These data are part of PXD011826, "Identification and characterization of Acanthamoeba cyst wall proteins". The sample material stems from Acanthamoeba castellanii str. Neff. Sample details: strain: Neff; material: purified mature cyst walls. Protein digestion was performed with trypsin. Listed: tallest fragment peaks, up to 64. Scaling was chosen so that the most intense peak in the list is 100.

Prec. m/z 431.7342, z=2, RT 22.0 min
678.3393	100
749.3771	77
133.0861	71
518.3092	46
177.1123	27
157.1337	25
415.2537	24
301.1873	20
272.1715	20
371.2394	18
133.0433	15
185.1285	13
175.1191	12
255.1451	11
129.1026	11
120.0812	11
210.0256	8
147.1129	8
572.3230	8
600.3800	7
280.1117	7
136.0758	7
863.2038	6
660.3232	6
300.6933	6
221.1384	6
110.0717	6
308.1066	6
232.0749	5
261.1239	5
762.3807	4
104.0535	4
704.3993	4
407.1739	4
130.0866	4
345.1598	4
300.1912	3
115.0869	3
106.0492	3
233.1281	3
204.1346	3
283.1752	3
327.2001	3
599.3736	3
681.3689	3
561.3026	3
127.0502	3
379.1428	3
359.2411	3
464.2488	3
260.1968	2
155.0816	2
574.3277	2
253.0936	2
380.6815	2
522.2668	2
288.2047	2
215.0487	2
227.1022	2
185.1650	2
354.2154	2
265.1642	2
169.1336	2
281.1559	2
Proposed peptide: IAC[Carbamidomethyl]FVPR (0.99)
Mods: carbamidomethylation on C3 | Chemical formula: C39H63N11O9S | Calculated monoisotopic mass: 861.4531 Da | Mass error: +0.9 ppm | Matched intensity: 55% | Bonds covered: 6 of 6 | Protein match: Ribosomal protein S23 (S12), putative (ACA1_232480, L8H109) | Species: Acanthamoeba castellanii | Observed mass: 861.454 Da
Peak annotations: imm(F) (120.08), imm(C(cam)) (133.04), a2 (157.13), y1 (175.12), b2 (185.13), internal AC[Carbamidomethyl] (232.07), y2-NH3 (255.15), y2 (272.17), internal C[Carbamidomethyl]F-CO (280.11), internal C[Carbamidomethyl]F (308.11), b3 (345.16), y3-NH3 (354.22), y3 (371.24), internal AC[Carbamidomethyl]F (379.14), internal C[Carbamidomethyl]FV (407.17), y4 (518.31), y5 (678.34), y6 (749.38)